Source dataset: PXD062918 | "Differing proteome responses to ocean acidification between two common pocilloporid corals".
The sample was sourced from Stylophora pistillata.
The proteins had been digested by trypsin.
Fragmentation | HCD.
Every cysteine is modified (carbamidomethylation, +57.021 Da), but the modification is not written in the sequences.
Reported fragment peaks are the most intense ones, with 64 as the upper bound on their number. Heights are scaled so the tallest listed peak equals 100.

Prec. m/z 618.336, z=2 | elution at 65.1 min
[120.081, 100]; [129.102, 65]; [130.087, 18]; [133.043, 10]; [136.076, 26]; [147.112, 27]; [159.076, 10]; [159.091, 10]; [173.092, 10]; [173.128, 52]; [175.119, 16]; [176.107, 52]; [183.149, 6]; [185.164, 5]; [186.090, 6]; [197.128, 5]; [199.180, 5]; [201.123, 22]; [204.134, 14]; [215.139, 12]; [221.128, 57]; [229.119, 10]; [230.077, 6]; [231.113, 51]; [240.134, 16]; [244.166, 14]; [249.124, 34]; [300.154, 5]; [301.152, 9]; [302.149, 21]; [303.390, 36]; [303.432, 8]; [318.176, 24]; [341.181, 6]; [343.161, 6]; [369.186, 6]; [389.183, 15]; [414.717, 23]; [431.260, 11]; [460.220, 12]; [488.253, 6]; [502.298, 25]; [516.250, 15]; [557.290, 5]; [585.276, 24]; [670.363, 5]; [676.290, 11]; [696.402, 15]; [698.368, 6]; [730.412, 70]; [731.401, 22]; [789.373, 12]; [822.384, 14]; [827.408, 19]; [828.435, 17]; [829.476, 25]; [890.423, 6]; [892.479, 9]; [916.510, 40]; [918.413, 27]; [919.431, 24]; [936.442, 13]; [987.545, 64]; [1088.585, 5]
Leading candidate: FTASVLDALNGK
Posterior probability: 99%
Close rivals: none
Mods: none
Molecular formula: C55H90N14O18
Calculated mass: 1234.6558 Da
Bond coverage: 10 of 11
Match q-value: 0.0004
Precursor neutral mass: 1234.657 Da
Annotation: imm F at 120.081, y(1)-H2O at 129.102, y(1)-NH3 at 130.087, y(1) at 147.112, int AS at 159.076, int TA at 173.092, int LD-CO at 201.123, y(2) at 204.134, a(2) at 221.128, int LD at 229.119, b(2)-H2O at 231.113, b(2) at 249.124, int LDA at 300.154, y(3)-NH3 at 301.152, b(3)-H2O at 302.149, y(3) at 318.176, b(4)-H2O at 389.183, y(4) at 431.260, b(5)-H2O at 488.253, y(5) at 502.298, y(7) at 730.412, y(8) at 829.476, y(9) at 916.510, y(10) at 987.545, y(11) at 1088.585